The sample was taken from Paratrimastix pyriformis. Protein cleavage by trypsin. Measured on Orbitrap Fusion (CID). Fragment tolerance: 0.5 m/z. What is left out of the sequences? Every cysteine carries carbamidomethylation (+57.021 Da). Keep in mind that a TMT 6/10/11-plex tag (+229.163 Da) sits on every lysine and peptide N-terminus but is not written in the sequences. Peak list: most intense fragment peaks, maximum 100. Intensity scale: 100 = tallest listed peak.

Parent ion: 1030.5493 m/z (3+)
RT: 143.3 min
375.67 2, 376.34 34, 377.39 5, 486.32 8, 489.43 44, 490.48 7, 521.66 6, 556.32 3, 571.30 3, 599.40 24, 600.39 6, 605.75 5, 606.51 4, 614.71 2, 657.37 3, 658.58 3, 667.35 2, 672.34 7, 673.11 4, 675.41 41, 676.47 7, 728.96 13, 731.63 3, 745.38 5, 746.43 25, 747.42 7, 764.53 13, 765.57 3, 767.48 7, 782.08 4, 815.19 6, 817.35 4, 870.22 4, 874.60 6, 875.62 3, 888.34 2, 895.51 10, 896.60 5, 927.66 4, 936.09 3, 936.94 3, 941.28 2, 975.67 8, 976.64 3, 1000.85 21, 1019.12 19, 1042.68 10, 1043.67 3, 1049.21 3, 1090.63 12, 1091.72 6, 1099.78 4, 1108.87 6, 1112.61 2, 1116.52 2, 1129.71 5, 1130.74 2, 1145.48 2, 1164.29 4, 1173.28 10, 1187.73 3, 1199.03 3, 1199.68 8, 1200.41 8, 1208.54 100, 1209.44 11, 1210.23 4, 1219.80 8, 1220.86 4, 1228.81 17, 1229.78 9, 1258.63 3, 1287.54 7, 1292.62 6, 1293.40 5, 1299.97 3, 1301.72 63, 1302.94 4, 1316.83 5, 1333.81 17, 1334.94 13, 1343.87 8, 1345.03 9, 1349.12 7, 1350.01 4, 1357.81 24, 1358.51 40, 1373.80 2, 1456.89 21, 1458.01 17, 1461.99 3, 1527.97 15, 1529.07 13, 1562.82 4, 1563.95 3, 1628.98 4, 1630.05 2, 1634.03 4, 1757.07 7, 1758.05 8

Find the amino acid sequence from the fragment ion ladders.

Converting the precursor at m/z 1030.5493 (3+) to neutral mass gives 3088.626 Da.

From the C-terminus, the y series, with water plus one proton (19.018) as its origin:
y1 376.34: +357.32 = K(+229.16)
y2 489.43: +113.09 = L/I
y3 675.41: +185.98 = W
y4 746.43: +71.02 = A
y5 874.60: +128.17 = Q
y6 975.67: +101.07 = T
y7 1090.63: +114.96 = D
y8 1219.80: +129.17 = E
y9 1333.81: +114.01 = N
y11 1562.82: +229.01 = a gap that could be D + N, or Q + T
y12 1634.03: +71.21 = A
Beyond the last y ion, up to the whole peptide (MH+): 1455.60 = a gap that this step does not resolve

b series, read from the N-terminus, beginning at a proton (1.007):
b? 486.32: +485.31 = tentatively Q + Q, after taking off the terminal +229.16
b? 599.40: +113.08 = L/I
b? 767.48: +168.08 = a gap that could be A + P
b? 895.51: +128.03 = Q
b? 1042.68: +147.17 = F
b? 1129.71: +87.03 = S
b? 1228.81: +99.10 = V
b? 1343.87: +115.06 = D
b? 1456.89: +113.02 = L/I
b? 1527.97: +71.08 = A
b? 1628.98: +101.01 = T
b? 1757.07: +128.09 = Q

Result: {485.31}L{168.08}QFSVDLATQNEDTQAWLK, incomplete where a mass is shown. Leu and Ile weigh the same, so both are written L.

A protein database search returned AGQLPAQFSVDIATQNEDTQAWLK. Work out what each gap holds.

[+229.1629]-AGQ accounts for the 485.31 gap (calc. 485.280).
PA accounts for the 168.08 gap (calc. 168.090).
Its calculated mass is 3088.624 Da, and the precursor gives 3088.626.

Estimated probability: 0.99
Ions assigned: 376.34 -> y1, 489.43 -> y2, 675.41 -> y3, 746.43 -> y4, 874.60 -> y5, 975.67 -> y6, 1090.63 -> y7, 1219.80 -> y8, 1333.81 -> y9, 1562.82 -> y11, 1634.03 -> y12, 486.32 -> b3, 599.40 -> b4, 767.48 -> b6, 895.51 -> b7, 1042.68 -> b8, 1129.71 -> b9, 1228.81 -> b10, 1343.87 -> b11, 1456.89 -> b12, 728.96 -> b12 2+, 1527.97 -> b13, 764.53 -> b13 2+, 1628.98 -> b14, 1757.07 -> b15, 936.09 -> b16 2+, 1000.85 -> b17 2+, 1208.54 -> b21 2+, 1112.61 -> b9-NH3, 1357.81 -> b23 2+ or y22-H2O 2+, 377.39 -> y1 M+1, 490.48 -> y2 M+1, 600.39 -> b4 M+1, 676.47 -> y3 M+1, 747.42 -> y4 M+1, 875.62 -> y5 M+1, 896.60 -> b7 M+1, 976.64 -> y6 M+1, 1043.67 -> b8 M+1, 1091.72 -> y7 M+1, 1130.74 -> b9 M+1, 1220.86 -> y8 M+1, 1229.78 -> b10 M+1, 1334.94 -> y9 M+1, 1458.01 -> b12 M+1, 1529.07 -> b13 M+1, 1563.95 -> y11 M+1, 1630.05 -> b14 M+1, 1758.05 -> b15 M+1